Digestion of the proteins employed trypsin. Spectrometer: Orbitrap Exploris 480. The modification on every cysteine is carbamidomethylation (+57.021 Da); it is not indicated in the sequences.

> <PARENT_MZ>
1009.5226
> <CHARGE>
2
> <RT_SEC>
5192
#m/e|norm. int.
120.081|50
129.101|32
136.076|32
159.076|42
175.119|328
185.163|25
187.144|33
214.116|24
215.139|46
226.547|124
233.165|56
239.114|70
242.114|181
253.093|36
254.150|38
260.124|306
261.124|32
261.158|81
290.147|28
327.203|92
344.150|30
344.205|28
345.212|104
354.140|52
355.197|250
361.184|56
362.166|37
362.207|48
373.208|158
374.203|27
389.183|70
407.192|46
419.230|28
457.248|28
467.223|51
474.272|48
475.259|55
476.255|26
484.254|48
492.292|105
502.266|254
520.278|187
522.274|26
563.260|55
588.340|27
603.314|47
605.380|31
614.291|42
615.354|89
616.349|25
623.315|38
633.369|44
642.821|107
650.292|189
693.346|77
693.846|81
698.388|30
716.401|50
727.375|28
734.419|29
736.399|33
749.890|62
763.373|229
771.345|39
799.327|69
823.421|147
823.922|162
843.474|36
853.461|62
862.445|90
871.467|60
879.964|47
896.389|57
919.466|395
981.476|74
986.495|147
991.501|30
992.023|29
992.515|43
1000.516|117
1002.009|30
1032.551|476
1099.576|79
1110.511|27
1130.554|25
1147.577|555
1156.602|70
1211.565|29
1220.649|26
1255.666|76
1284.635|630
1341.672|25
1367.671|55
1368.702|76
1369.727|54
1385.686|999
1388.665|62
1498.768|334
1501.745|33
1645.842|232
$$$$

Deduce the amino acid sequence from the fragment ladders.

The precursor's neutral mass is 2017.031 Da, given m/z 1009.5226 and charge 2+.

The y-ion series, read from the C-terminus, with a start of 19.018 (water plus a proton):
y1 175.119: +156.101 = R
y2 290.147: +115.028 = D
y3 361.184: +71.037 = A
y5 563.260: +202.076 = possibly A + M, or D + S, or T + T (order not shown)
y6 650.292: +87.032 = S
y7 763.373: +113.081 = L/I
y8 862.445: +99.072 = V
y9 919.466: +57.021 = G
y10 1032.551: +113.085 = L/I
y11 1147.577: +115.026 = D
y12 1284.635: +137.058 = H
y13 1385.686: +101.051 = T
y14 1498.768: +113.082 = L/I
y15 1645.842: +147.074 = F
The gap from the last y ion to the whole peptide (MH+) is 372.20, which corresponds to an unread stretch

b series, reading in from the N-terminus, initial value a proton (1.007):
b2 159.076: +158.069 = possibly A + S, or G + T (order not shown)
b3 260.124: +101.048 = T
b4 373.208: +113.084 = L/I
b5 520.278: +147.070 = F
b ion 871.467: +351.189 = an unread stretch
b ion 986.495: +115.028 = D
b ion 1099.576: +113.081 = L/I
b ion 1156.602: +57.026 = G
b ion 1255.666: +99.064 = V

Sequence with mass gaps: {158.069}TLFLTHDLGVLS{202.076}ADR. Read L as L or I.

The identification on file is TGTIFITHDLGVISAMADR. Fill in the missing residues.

158.069 = TG (calculated 158.069)
202.076 = AM (calculated 202.078)
The whole peptide comes to 2017.030 Da, against 2017.031 measured.

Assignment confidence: 99%
Peak labels:
- 120.081: immonium F
- 159.076: b2+
- 175.119: y1+
- 187.144: int(TI-CO)
- 215.139: int(TI)
- 233.165: int(IF-CO)
- 239.114: int(TH)
- 242.114: b3-H2O+
- 253.093: int(HD)
- 260.124: b3+
- 261.158: int(IF)
- 290.147: y2+
- 345.212: a4+
- 354.140: int(THD)
- 355.197: b4-H2O+
- 361.184: y3+
- 362.207: int(TIF)
- 373.208: b4+
- 419.230: int(GTIF)
- 467.223: int(ITHD)
- 502.266: b5-H2O+
- 520.278: b5+
- 563.260: y5+
- 615.354: b6-H2O+
- 642.821: y12++
- 650.292: y6+
- 693.346: y13++
- 693.846: y13++ iso1
- 716.401: b7-H2O+
- 749.890: y14++
- 763.373: y7+
- 823.421: y15++
- 823.922: y15++ iso1
- 843.474: a8+
- 853.461: b8-H2O+
- 862.445: y8+
- 871.467: b8+
- 879.964: y16++
- 919.466: y9+
- 986.495: b9+
- 1000.516: parent-H2O++
- 1032.551: y10+
- 1099.576: b10+
- 1130.554: y11-NH3+
- 1147.577: y11+
- 1156.602: b11+
- 1255.666: b12+
- 1284.635: y12+
- 1367.671: y13-H2O+
- 1385.686: y13+
- 1498.768: y14+
- 1645.842: y15+